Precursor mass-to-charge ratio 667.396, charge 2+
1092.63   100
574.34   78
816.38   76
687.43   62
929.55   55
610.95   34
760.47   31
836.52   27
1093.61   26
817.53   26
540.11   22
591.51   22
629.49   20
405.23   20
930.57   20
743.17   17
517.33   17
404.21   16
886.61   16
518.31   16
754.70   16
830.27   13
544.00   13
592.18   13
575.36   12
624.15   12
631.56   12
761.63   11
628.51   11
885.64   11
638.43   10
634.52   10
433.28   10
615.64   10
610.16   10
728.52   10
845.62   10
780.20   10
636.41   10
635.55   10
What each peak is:
404.21  y3+
517.33  y4+
574.34  y5+
687.43  y6+
816.38  y7+
929.55  y8+
1092.63  y9+
610.95  y10++
405.23  b3+
518.31  b4+
760.47  b6+
575.36  y5+ M+1
761.63  b6+ M+1
1093.61  y9+ M+1
Candidate peptides:
* LKYLELGITQR [very strong]
Formula: C61H104N16O17; Bonds covered: 8 of 10; Residues the ladder does not order: T9-R11

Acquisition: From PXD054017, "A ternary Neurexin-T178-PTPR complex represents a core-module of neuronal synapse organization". The study covers Mus musculus and Rattus norvegicus. Experimental condition: material: brain membrane fraction; treatment: affinity purification with anti-RTN4R; method: Orbitrap Elite, CID top10. The digest was prepared with trypsin. The fragment scans are low resolution (about ±0.5 m/z).